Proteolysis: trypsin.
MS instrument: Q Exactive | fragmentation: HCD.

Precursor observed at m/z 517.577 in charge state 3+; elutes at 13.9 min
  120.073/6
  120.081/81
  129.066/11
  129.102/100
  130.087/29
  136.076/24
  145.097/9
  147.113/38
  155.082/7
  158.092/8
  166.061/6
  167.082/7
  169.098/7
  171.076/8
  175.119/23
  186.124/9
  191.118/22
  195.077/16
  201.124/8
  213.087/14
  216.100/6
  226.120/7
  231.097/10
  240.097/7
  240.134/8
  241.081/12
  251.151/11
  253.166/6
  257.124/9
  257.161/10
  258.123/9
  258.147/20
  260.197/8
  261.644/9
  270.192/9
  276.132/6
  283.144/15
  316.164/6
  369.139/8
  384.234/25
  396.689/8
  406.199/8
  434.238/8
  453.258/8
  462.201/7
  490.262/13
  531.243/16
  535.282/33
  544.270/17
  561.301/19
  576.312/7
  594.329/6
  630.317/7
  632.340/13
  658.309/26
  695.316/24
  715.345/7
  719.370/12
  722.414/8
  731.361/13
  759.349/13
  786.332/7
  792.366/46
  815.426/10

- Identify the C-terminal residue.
  R, arginine.

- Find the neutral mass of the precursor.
  1549.709 Da [(m/z − 1.00728) × 3].

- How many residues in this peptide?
  Residue count: 13.

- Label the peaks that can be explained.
  y1 175.12, y4 434.24, y5 535.28, y6 695.32, y7 792.37, y7(2+) 396.69, b2 270.19, b3 384.23, b4 544.27, b5 658.31, b6 759.35, y1-17 158.09, y3-17 316.16, b2-17 253.17, a5 630.32, a6 731.36

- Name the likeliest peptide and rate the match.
  1. RLNC[+57.0215]NTPC[+57.0215]TTTGR: 99%

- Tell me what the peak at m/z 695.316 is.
  What appears at m/z 695.316 is y6, namely the last 6 residues (CTTTGR), charge 1+.

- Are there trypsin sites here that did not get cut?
  Total missed: 1 (after R1).

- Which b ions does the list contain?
  b2, b3, b4, b5 and b6.

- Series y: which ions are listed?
  y1, y4, y5, y6 and y7.